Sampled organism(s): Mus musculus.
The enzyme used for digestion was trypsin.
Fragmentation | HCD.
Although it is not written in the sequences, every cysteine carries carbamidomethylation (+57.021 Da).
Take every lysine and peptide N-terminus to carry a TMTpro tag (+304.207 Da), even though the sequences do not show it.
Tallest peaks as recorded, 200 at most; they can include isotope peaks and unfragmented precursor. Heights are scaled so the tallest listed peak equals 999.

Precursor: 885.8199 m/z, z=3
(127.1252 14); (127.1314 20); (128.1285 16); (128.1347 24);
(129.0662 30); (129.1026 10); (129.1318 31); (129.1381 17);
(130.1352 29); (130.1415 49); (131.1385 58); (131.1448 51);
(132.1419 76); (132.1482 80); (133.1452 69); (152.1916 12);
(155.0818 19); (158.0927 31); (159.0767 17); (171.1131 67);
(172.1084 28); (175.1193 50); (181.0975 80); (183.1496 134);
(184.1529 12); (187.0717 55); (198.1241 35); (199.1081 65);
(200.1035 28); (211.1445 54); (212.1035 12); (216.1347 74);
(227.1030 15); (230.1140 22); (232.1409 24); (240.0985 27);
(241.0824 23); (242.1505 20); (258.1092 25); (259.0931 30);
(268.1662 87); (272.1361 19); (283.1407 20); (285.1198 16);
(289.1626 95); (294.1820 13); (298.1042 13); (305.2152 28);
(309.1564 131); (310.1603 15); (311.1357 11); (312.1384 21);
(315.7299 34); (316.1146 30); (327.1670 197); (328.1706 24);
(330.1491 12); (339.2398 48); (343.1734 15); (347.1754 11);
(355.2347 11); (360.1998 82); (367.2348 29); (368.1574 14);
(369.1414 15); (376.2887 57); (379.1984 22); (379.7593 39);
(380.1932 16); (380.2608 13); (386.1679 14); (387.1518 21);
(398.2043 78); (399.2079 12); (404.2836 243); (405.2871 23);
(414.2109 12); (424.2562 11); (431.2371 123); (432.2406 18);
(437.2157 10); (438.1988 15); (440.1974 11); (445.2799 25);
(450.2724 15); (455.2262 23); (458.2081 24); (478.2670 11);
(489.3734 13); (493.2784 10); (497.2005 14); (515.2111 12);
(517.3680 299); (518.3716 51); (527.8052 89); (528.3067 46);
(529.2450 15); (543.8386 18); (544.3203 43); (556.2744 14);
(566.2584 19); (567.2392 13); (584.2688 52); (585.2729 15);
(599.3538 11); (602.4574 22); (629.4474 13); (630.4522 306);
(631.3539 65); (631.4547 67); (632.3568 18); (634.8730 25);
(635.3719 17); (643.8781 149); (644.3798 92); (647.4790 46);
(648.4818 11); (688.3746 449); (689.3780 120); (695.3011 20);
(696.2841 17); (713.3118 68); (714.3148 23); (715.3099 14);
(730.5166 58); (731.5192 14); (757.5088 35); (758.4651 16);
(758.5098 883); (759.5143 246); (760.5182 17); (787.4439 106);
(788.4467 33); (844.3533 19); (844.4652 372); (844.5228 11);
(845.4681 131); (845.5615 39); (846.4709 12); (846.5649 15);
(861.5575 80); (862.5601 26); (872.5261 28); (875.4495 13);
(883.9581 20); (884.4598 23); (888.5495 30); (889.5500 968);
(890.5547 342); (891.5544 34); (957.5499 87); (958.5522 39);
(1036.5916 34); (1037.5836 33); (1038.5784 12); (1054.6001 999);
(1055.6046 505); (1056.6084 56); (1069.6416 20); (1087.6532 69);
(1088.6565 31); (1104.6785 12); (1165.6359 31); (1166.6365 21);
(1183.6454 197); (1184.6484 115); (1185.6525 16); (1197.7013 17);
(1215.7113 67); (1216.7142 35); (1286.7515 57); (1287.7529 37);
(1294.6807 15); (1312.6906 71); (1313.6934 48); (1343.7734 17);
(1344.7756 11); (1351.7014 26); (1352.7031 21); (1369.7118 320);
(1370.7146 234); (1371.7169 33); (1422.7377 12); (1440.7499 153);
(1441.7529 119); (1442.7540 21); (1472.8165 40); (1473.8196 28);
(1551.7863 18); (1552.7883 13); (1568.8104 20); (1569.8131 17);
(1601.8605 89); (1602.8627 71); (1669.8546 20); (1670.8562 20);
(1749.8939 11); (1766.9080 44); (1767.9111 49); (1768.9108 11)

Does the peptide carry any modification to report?
No, none to report.

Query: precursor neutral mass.
A neutral mass of 2654.438 Da follows from (m/z − 1.00728) × 3.

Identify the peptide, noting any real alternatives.
VLLQMPTQAGEEPLGVGSIAAGGR
Posterior probability: 99%

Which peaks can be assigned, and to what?
tag reporter (127.1252) | tag reporter (127.1314) | tag reporter (128.1285) | tag reporter (128.1347) | internal-AG (129.0662) | tag reporter (129.1318) | tag reporter (129.1381) | tag reporter (130.1352) | tag reporter (130.1415) | tag reporter (131.1385) | tag reporter (131.1448) | tag reporter (132.1419) | tag reporter (132.1482) | tag reporter (133.1452) | y1-NH3 (158.0927) | internal-GE-CO (159.0767) | internal-LG (171.1131) | internal-QA-CO (172.1084) | y1 (175.1193) | internal-PT-H2O (181.0975) | internal-PL-CO (183.1496) | internal-PL-CO M+1 (184.1529) | internal-GE (187.0717) | internal-PT (199.1081) | internal-QA (200.1035) | internal-PL (211.1445) | internal-TQ-H2O (212.1035) | internal-EP (227.1030) | internal-TQ (230.1140) | y2 (232.1409) | internal-AGE-H2O (240.0985) | internal-EE-H2O (241.0824) | internal-LQ (242.1505) | internal-AGE (258.1092) | internal-EE (259.0931) | internal-PLG (268.1662) | y3-NH3 (272.1361) | y3 (289.1626) | internal-GEE-H2O (298.1042) | whole tag (305.2152) | internal-PTQ-H2O (309.1564) | internal-PTQ-H2O M+1 (310.1603) | internal-MPT-H2O (312.1384) | internal-GEE (316.1146) | internal-PTQ (327.1670) | internal-PTQ M+1 (328.1706) | internal-MPT (330.1491) | y4-NH3 (343.1734) | internal-LLQ (355.2347) | y4 (360.1998) | internal-PLGV (367.2348) | a1 (376.2887) | internal-QAGE (386.1679) | internal-AGEE (387.1518) | internal-PTQA (398.2043) | internal-PTQA M+1 (399.2079) | b1 (404.2836) | b1 M+1 (405.2871) | y5-NH3 (414.2109) | internal-PLGVG (424.2562) | y5 (431.2371) | y5 M+1 (432.2406) | internal-PTQAG (455.2262) | internal-QMPT (458.2081) | a2 (489.3734) | b2 (517.3680) | b2 M+1 (518.3716) | y12++ (527.8052) | y12++ M+1 (528.3067) | y6 (544.3203) | internal-PTQAGE (584.2688) | internal-PTQAGE M+1 (585.2729) | a3 (602.4574) | b3 (630.4522) | y7 (631.3539) | b3 M+1 (631.4547) | y7 M+1 (632.3568) | y8 (688.3746) | y8 M+1 (689.3780) | a4 (730.5166) | a4 M+1 (731.5192) | b4 (758.5098) | b4 M+1 (759.5143) | b4 M+2 (760.5182) | y9 (787.4439) | y9 M+1 (788.4467) | y10 (844.4652) | y10 M+1 (845.4681) | y10 M+2 (846.4709) | a5 (861.5575) | a5 M+1 (862.5601) | b5-NH3 (872.5261) | y19-NH3++ (875.4495) | y19++ (883.9581) | y19++ M+1 (884.4598) | b5 (889.5500) | b5 M+1 (890.5547) | b5 M+2 (891.5544) | y11 (957.5499) | y11 M+1 (958.5522) | y12-H2O (1036.5916) | y12 (1054.6001) | y12 M+1 (1055.6046) | y12 M+2 (1056.6084) | b7-H2O (1069.6416) | b7 (1087.6532) | b7 M+1 (1088.6565) | y13-H2O (1165.6359) | y13-H2O M+1 (1166.6365) | y13 (1183.6454) | y13 M+1 (1184.6484) | y13 M+2 (1185.6525) | b8-H2O (1197.7013) | b8 (1215.7113) | b8 M+1 (1216.7142) | b9 (1286.7515) | b9 M+1 (1287.7529) | y14-H2O (1294.6807) | y14 (1312.6906) | y14 M+1 (1313.6934) | b10 (1343.7734) | b10 M+1 (1344.7756) | y15-H2O (1351.7014) | y15-H2O M+1 (1352.7031) | y15 (1369.7118) | y15 M+1 (1370.7146) | y15 M+2 (1371.7169) | y16-H2O (1422.7377) | y16 (1440.7499) | y16 M+1 (1441.7529) | y16 M+2 (1442.7540) | b11 (1472.8165) | b11 M+1 (1473.8196) | y17-NH3 (1551.7863) | y17-NH3 M+1 (1552.7883) | y17 (1568.8104) | y17 M+1 (1569.8131) | b12 (1601.8605) | b12 M+1 (1602.8627) | y18 (1669.8546) | y18 M+1 (1670.8562) | y19-NH3 (1749.8939) | y19 (1766.9080) | y19 M+1 (1767.9111) | y19 M+2 (1768.9108)

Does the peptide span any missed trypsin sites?
The peptide contains none.

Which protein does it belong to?
Histidine--tRNA ligase, cytoplasmic (Hars1, Q61035), residues 339 to 362.

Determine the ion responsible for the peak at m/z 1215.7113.
The ion observed at m/z 1215.7113 is b8. It represents the first 8 residues (VLLQMPTQ), charge 1+.